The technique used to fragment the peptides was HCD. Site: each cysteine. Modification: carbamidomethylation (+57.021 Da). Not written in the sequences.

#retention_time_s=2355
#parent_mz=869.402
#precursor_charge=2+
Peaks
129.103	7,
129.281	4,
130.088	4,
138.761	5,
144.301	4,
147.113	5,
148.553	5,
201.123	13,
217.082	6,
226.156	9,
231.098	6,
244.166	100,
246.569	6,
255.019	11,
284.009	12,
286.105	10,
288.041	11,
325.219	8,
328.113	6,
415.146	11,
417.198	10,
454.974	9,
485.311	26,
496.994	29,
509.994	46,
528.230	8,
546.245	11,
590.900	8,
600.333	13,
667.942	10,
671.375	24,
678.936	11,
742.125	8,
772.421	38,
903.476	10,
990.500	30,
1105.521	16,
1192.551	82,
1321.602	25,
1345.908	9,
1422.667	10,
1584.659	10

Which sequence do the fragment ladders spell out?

Precursor: m/z 869.402; charge: 2+; neutral mass: 1736.789 Da.

With water plus a proton (19.018) as the starting point, the y ladder from the C-terminus reads:
y1 147.113: +128.095 = K
y2 244.166: +97.053 = P
y ion 485.311: +241.145 = a mass that would fit L/I + Q
y ion 600.333: +115.022 = D
y ion 671.375: +71.042 = A
y ion 772.421: +101.046 = T
y ion 903.476: +131.055 = M
y ion 990.500: +87.024 = S
y ion 1105.521: +115.021 = D
y ion 1192.551: +87.030 = S
y ion 1321.602: +129.051 = E
y ion 1422.667: +101.065 = T
Remaining mass between the last y ion and MH+: 315.13 = a mass that would fit E + W

The b ladder begins at 1.007 (a proton) and is read from the N-terminus:
b2 201.123: +200.116 = a mass that would fit L/I + S, or T + V
b4 417.198: +216.075 = a mass that would fit D + T, or E + S
b5 546.245: +129.047 = E

b 201.123 plus y 1422.667 differs from the neutral mass plus two protons by 115.01 = D

Putting the steps together: (200.116 Da)DTESDSMTAD(241.145 Da)PK. This is not a full sequence.

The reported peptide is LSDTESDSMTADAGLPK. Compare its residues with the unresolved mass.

200.116: LS, 200.116 by calculation
241.145: AGL, 241.143 by calculation
Whole peptide: calculated 1736.777 Da, measured 1736.789.

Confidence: 0.99
Peak assignments:
y1: 147.113
y2: 244.166
y5: 485.311
y6: 600.333
y7: 671.375
y8: 772.421
y9: 903.476
y10: 990.500
y11: 1105.521
y12: 1192.551
y13: 1321.602
y14: 1422.667
b2: 201.123
b4: 417.198
b5: 546.245
y1-H2O: 129.103
y1-NH3: 130.088
y2-H2O: 226.156
b5-H2O: 528.230
int(DT): 217.082
int(TE): 231.098